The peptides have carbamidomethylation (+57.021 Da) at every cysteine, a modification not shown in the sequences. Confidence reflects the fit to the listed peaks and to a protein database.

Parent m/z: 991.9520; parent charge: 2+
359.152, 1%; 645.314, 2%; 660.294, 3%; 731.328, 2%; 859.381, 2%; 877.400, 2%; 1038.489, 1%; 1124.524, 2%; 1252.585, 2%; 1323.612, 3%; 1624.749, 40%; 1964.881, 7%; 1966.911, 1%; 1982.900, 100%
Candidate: GTAEPGFAQSTYQYFTSK
Match probability: 0.90
Formula: C90H127N21O30
Precursor error: -8.2 ppm
Bonds covered: 6 of 17
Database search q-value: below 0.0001
Protein match: G-protein coupled receptors family 2 profile 2 domain-containing protein (PDIGIT_LOCUS13517, A0A9W4XW57)
Location: 664-681
Protein's organism: Periconia digitata
Measured neutral mass: 1981.889 Da
What each peak is:
b(4)+: 359.152
y(5)+: 645.314
b(7)+: 660.294
b(8)+: 731.328
b(9)+: 859.381
y(15)++: 877.400
y(9)+: 1124.524
y(10)+: 1252.585
y(11)+: 1323.612
y(14)+: 1624.749
p+: 1982.900

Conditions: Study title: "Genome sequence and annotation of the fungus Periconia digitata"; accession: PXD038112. The sample material stems from Periconia digitata. Conditions of this sample: strain: Y3 (CNCM I-4278); material: mycelium. The proteins were cleaved with trypsin. Acquisition instrument: timsTOF Pro.